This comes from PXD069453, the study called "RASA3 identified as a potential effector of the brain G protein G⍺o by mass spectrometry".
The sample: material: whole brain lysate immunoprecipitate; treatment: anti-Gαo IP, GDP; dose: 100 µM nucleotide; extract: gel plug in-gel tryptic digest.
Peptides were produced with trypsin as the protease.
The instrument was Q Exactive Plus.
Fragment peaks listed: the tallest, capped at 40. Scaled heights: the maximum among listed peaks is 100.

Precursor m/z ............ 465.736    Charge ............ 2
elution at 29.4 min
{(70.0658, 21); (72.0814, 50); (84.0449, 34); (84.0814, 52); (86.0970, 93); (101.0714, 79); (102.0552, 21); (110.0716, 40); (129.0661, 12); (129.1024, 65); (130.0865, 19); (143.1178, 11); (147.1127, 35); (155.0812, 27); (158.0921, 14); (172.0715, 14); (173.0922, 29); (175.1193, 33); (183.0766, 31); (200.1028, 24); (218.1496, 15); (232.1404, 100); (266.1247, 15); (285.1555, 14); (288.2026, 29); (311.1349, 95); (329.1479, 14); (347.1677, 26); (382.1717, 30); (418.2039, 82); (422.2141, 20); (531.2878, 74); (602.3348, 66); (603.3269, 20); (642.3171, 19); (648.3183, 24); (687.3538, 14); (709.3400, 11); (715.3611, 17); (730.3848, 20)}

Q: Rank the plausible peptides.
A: EAQALADGR [confident, 99%]

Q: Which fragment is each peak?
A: 175.1193 y1, 232.1404 y2, 347.1677 y3, 418.2039 y4, 531.2878 y5, 730.3848 y7, 329.1479 b3, 158.0921 y1-17, 183.0766 b2-18, 311.1349 b3-18, 382.1717 b4-18, 102.0552 a1, 173.0922 a2, 200.1028 internal AQ, 84.0449 imm. E-18, 86.0970 imm. L/I, 101.0714 imm. Q